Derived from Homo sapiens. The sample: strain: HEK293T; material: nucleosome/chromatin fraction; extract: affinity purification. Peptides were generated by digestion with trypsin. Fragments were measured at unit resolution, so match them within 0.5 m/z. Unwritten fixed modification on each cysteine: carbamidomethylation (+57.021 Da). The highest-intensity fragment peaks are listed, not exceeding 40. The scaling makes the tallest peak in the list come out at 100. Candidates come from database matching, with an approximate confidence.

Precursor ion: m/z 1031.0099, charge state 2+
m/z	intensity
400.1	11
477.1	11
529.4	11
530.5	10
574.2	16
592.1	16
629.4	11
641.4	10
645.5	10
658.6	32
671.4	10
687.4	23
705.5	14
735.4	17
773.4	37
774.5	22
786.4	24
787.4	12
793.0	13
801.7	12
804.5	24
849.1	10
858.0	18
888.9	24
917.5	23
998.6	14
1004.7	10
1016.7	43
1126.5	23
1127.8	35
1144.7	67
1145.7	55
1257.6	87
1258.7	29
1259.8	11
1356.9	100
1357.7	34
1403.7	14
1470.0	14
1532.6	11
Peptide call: TMDEDIVIQQDDEIRLK (0.99)
PTMs: none; Chemical formula: C86H145N23O33S; Error: -2.1 ppm; Bond coverage: 9 of 16; From protein: DNA-directed RNA polymerase II subunit RPB7 (POLR2G, P62487); Protein positions: 130-146; Taxon: Homo sapiens; Precursor neutral mass: 2060.005 Da; Stretches of unproven order: T1-E4, Q10-D11, I14-K17
Identified fragments:
* 1356.9 = y(11)
* 1257.6 = y(10)
* 1144.7 = y(9)
* 1145.7 = y(9) 13C
* 1016.7 = y(8)
* 773.4 = y(6)
* 1357.7 = y(11) 13C
* 658.6 = y(5)
* 1258.7 = y(10) 13C
* 804.5 = b(7)
* 786.4 = b(7)-H2O
* 687.4 = b(6)-H2O
* 917.5 = b(8)
* 774.5 = y(6) 13C
* 735.4 = y(12)(2+)
* 574.2 = b(5)-H2O
* 592.1 = b(5)
* 1470.0 = y(12)
* 705.5 = b(6)
* 1403.7 = b(12)
* 998.6 = y(8)-H2O
* 793.0 = y(13)(2+)
* 787.4 = b(7)-H2O 13C
* 477.1 = b(4)
* 629.4 = y(10)(2+)
* 1532.6 = b(13)
* 529.4 = y(4)
* 641.4 = y(5)-NH3